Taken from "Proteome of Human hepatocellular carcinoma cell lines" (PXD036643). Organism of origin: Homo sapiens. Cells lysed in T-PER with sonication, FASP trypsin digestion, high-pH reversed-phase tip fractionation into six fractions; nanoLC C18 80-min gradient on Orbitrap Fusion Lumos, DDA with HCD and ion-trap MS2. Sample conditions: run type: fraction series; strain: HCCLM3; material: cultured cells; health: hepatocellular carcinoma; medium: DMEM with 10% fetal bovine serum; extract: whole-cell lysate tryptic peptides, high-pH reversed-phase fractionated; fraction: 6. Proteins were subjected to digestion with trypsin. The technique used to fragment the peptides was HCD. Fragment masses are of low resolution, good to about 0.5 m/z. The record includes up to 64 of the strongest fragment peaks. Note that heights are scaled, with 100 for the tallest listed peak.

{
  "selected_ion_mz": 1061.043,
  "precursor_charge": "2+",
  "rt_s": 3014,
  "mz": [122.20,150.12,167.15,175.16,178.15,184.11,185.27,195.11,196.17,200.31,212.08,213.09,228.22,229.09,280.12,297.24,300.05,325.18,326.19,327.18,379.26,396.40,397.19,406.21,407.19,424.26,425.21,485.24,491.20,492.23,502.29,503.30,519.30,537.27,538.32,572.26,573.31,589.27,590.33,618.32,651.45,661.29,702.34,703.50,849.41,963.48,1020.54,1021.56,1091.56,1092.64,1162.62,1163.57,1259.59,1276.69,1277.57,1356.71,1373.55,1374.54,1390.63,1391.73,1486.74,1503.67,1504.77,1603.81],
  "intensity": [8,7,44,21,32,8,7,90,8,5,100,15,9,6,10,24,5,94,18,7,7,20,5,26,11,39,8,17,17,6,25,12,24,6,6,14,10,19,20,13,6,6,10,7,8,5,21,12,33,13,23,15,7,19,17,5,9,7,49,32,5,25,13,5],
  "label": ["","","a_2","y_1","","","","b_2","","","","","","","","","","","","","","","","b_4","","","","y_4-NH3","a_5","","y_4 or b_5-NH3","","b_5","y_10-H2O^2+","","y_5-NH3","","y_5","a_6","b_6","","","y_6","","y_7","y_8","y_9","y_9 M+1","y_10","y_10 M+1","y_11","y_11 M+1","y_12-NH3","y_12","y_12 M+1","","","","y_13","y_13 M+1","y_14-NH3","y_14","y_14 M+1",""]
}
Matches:
  GHPNIVINNAAGNFISPTER, 99%
Chemical formula: C92H145N29O29
Cleavages seen: 14 of 19
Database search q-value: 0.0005
Taxon: Homo sapiens
Measured neutral mass: 2120.071 Da
Cleavage: one end was not made by the enzyme